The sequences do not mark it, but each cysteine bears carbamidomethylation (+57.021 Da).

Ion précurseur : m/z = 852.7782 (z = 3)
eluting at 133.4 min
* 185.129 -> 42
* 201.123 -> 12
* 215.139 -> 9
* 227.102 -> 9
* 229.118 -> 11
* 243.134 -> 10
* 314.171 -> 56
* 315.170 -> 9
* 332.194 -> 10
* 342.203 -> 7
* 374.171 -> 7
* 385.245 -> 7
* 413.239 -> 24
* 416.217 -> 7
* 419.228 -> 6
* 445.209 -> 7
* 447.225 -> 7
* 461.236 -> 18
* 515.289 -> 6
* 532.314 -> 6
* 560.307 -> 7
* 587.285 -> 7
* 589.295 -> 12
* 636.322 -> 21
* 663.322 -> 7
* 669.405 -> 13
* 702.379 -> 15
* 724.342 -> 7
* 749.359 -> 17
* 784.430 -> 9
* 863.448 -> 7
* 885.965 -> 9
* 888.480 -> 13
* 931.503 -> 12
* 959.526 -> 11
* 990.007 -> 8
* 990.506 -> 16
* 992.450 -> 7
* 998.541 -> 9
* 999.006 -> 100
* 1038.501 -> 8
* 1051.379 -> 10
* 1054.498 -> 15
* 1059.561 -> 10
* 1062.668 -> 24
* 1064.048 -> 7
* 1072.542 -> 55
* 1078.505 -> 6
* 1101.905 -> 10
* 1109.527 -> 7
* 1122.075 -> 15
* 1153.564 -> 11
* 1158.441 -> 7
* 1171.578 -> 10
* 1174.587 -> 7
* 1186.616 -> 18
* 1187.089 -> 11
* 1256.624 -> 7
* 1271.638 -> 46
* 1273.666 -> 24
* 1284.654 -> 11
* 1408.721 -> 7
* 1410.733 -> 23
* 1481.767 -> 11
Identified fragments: {"y3": 332.194, "y4": 461.236, "y5": 589.295, "y6": 702.379, "y8": 888.480, "y9": 959.526, "y12": 1273.666, "y13": 1410.733, "y14": 1481.767, "y17++": 885.965, "y19++": 999.006, "y20++": 1072.542, "y21++": 1122.075, "b2": 185.129, "b3": 314.171, "b4": 413.239, "b5": 560.307, "y3-NH3": 315.170, "y19-H2O++": 990.007, "y19-NH3++": 990.506, "a4": 385.245, "a5": 532.314, "int. EV-CO": 201.123, "int. LE-CO": 215.139, "int. PE": 227.102, "int. EV": 229.118, "int. LE": 243.134, "int. LEV": 342.203, "int. FPE": 374.171, "int. PEFA": 445.209, "int. PEFAAA": 587.285}
Hits: {"ALEVFPEFAAAHSNLASVLQQ(deam)QGK": "probable, 95%"}
Modified residues: deamidation on Q21
Calculated mass: 2555.3020 Da
Precursor error: +4.2 ppm
Explained intensity: 61%
Bonds covered: 14 of 23
Protein: UDP-N-acetylglucosamine--peptide N-acetylglucosaminyltransferase 110 kDa subunit (OGT, O15294)
Position in protein: 353-376
Taxon: Homo sapiens

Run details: The sample comes from Homo sapiens. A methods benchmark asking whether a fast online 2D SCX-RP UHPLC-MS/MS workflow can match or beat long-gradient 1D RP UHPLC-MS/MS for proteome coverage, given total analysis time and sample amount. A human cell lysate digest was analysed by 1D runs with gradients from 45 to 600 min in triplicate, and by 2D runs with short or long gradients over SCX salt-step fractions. Recorded for this sample: run type: fraction series; material: cell lysate tryptic digest; method: 2D SCX-RP UHPLC-MS/MS, long gradients; fraction: SCX 50 mM salt step. Proteolysis: trypsin. Dissociation method: HCD.